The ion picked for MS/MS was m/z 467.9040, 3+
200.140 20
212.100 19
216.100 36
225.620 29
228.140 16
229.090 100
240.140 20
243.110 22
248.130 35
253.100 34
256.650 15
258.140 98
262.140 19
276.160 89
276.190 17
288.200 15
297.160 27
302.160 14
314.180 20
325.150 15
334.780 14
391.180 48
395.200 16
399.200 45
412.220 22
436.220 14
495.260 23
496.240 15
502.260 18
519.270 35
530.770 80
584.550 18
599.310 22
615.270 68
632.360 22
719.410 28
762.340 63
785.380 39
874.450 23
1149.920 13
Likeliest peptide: GGNLGENQIKDEK
Assignment confidence: confident, 99%
Close rivals: none close
Mods: none | Chemical formula: C57H96N18O23 | Explained intensity: 46% | Bonds covered: 8 of 12 | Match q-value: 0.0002 | Species: Rattus norvegicus | Neutral mass: 1400.690 Da
Annotated peaks:
- y2 +EK, 276.160
- y3 +D, 391.180
- y4 +K, 519.270
- y5 +I, 632.360
- y7 +NQ, 874.450
- y8++ +E, 502.260
- y9++ +G, 530.770
- b3 +GGN, 229.090
- b5 +LG, 399.200
- y2-H2O, 258.140
- b4-NH3, 325.150
- int NQ, 243.110

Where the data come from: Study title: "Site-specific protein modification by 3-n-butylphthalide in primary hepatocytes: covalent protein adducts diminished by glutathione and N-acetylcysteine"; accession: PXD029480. Sample species: Rattus norvegicus. Peptides were produced with trypsin as the protease. Run on Q Exactive HF-X.